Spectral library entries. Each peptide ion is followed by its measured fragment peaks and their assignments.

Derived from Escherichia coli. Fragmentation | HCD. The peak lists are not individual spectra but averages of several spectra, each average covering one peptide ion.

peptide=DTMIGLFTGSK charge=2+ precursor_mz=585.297
104.053, 100 "imm(M)"
86.097, 86 "imm(L/I)"
120.081, 61 "imm(F)"
709.387, 47 "y(7)"
189.087, 32 "a(2)"
217.081, 31 "b(2)"
330.111, 29 "b(3)-18"
392.213, 28 "y(4)"
199.071, 28 "b(2)-18"
144.065, 26
129.102, 25 "y(1)-18"
175.119, 25
217.137, 23
291.166, 22 "y(3)"
84.081, 18 "imm(K-17)"
822.471, 18 "y(8)"
147.113, 17 "y(1)"
110.071, 17
129.066, 16
539.281, 16 "y(5)"
240.098, 16
182.045, 16
84.045, 14
722.419, 13
258.108, 13
234.145, 11 "y(2)"
130.086, 10 "y(1)-17"
136.076, 10
339.166, 9
185.165, 9
201.123, 9
171.076, 8
173.128, 8
908.518, 8
101.071, 8
143.118, 8
172.115, 8
102.055, 8
263.069, 7
249.123, 7 "FT internal"
96.393, 7
126.055, 7
157.133, 7
652.366, 7 "y(6)"
348.122, 6 "b(3)"
284.196, 6 "IGL internal"
311.170, 6
88.039, 6 "a(1)"
332.090, 6
213.160, 6
302.116, 6
197.128, 6
953.510, 5 "y(9)"
233.164, 5
200.139, 5
212.102, 5
185.128, 5
221.128, 5 "FT-28 internal"
273.157, 5 "y(3)-18"
374.205, 5 "y(4)-18"
157.097, 5
158.092, 5
318.181, 5 "GLF internal"
288.202, 5
Confidence: secure, 99%